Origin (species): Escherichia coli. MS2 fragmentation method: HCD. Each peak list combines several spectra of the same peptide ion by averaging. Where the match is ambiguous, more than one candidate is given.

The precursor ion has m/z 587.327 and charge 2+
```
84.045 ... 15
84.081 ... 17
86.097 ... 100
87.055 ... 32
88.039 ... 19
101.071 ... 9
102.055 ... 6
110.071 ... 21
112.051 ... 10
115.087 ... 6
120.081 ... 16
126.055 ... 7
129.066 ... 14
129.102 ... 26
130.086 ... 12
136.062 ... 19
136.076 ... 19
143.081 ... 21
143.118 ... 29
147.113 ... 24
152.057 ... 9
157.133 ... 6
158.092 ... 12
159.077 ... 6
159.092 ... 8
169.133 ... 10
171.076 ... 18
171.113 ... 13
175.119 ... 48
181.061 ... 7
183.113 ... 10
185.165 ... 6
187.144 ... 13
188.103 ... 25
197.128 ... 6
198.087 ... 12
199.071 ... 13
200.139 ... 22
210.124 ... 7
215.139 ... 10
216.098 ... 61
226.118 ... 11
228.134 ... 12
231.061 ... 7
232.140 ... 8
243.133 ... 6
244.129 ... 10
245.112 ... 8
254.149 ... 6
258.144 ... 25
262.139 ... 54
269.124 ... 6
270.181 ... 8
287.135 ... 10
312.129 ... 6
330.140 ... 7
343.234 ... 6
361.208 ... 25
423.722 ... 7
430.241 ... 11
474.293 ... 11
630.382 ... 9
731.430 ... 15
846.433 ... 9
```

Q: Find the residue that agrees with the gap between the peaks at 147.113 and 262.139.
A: The residue matching the gap of 115.026 is asparagine (N) with deamidation, residue mass 115.027.

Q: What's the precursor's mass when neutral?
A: The expression (m/z − 1.00728) × 2 evaluates to 1172.639 Da.

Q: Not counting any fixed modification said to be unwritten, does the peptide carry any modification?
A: Yes, this peptide carries deamidation on N10.

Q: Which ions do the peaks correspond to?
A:
y1 147.113
y2 262.139
y3 361.208
y4 474.293
y6 630.382
y7 731.430
b2 216.098
b3 330.140
y1-H2O 129.102
y1-NH3 130.086
y2-H2O 244.129
y2-NH3 245.112
b2-H2O 198.087
b2-NH3 199.071
b3-H2O 312.129
a1 87.055
a2 188.103
internal TG 159.077
internal IT-CO 187.144
internal IT-H2O 197.128
internal NI-CO 200.139
internal IT 215.139
internal NI 228.134
internal TGV 258.144
internal GVI 270.181
immonium K-NH3 84.081
immonium L/I 86.097

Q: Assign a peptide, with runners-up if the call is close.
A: NTNITGVIVN(+0.98)K [99%]

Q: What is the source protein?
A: Phosphate acetyltransferase (pta, P0A9M8), residues 164 to 174.